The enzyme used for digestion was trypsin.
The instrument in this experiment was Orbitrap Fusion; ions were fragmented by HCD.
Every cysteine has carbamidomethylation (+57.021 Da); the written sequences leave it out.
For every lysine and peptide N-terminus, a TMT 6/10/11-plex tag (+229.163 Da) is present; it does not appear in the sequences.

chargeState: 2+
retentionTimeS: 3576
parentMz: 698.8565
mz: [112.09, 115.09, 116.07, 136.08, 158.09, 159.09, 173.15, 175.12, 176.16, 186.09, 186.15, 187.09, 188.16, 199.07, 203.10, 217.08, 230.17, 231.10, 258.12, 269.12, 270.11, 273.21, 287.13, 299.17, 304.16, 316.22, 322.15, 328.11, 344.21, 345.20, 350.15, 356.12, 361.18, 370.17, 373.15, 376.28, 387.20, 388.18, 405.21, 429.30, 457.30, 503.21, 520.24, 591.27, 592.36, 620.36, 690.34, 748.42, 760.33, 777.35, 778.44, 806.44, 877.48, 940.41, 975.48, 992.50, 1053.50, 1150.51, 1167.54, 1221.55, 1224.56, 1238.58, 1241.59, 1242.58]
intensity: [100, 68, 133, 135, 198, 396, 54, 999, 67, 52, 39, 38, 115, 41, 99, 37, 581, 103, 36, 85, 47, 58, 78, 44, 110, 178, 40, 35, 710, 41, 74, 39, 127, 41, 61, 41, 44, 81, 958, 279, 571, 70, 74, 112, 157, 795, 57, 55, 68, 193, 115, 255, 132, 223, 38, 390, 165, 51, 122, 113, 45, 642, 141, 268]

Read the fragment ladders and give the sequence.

The precursor, m/z 698.8565 with charge state 2+, has neutral mass 1395.698 Da.

y ladder as read from the C-terminus, with water plus a proton (19.018) as the base:
y1 175.12: +156.10 = R
y2 304.16: +129.04 = E
y3 405.21: +101.05 = T
y4 520.24: +115.03 = D
y5 591.27: +71.03 = A
y6 777.35: +186.08 = W
y7 940.41: +163.06 = Y
y8 1053.50: +113.09 = L/I
Beyond the last y ion, up to the whole peptide (MH+): 343.21 = N with the terminal +229.16

The b ions, taken from the N-terminus, build up from a proton (1.007):
b1 344.21: +343.20 = N with the terminal +229.16
b2 457.30: +113.09 = L/I
b3 620.36: +163.06 = Y
b4 806.44: +186.08 = W
b5 877.48: +71.04 = A
b6 992.50: +115.02 = D
MH+ - H2O - last b ion: 386.20 = a gap that this step does not resolve

The peptide comes out as NLYWADTER, calculated mass 1395.699 Da. Telling L from I takes more than these masses.

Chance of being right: 0.99
Peaks accounted for: 112.09 imm R-NH3, 136.08 imm Y, 158.09 y1-NH3, 159.09 imm W, 175.12 y1, 199.07 internal-DT-H2O, 203.10 internal-TE-CO, 217.08 internal-DT, 230.17 whole tag, 231.10 internal-TE, 258.12 internal-WA, 287.13 y2-NH3, 304.16 y2, 316.22 a1, 322.15 internal-YW-CO, 344.21 b1, 350.15 internal-YW, 373.15 internal-WAD, 387.20 y3-H2O, 388.18 y3-NH3, 405.21 y3, 429.30 a2, 457.30 b2, 503.21 y4-NH3, 520.24 y4, 591.27 y5, 592.36 a3, 620.36 b3, 690.34 p-NH3++, 760.33 y6-NH3, 777.35 y6, 778.44 a4, 806.44 b4, 877.48 b5, 940.41 y7, 975.48 b6-NH3, 992.50 b6, 1053.50 y8